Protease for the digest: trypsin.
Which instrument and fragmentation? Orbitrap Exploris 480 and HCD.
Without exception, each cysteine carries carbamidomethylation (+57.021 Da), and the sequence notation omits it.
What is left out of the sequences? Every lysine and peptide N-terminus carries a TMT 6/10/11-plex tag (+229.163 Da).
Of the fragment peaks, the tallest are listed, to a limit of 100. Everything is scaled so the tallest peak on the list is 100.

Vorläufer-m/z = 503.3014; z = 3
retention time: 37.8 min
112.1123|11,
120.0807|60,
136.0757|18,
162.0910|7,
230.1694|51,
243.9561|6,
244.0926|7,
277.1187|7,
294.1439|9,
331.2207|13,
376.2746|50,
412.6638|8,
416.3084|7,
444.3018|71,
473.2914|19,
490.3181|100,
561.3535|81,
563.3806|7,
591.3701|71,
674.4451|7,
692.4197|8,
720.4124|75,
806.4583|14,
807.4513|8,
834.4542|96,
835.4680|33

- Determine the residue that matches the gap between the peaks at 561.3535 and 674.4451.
  The step is 113.0916; leucine or isoleucine (L/I) has residue mass 113.0841 and matches it.

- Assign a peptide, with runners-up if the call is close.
  TIFENLANK
P(correct): 0.99

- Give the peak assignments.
  490.3181 (y(2)) | 834.4542 (b(5)) | 561.3535 (y(3)) | 720.4124 (b(4)) | 444.3018 (b(2)) | 591.3701 (b(3)) | 120.0807 (imm. F) | 230.1694 (tag ion) | 376.2746 (y(1)) | 473.2914 (y(2)-NH3) | 806.4583 (a(5)) | 331.2207 (b(1)) | 692.4197 (a(4)) | 416.3084 (a(2)) | 674.4451 (y(4)) | 563.3806 (a(3)) | 277.1187 (int FE) | 244.0926 (int EN)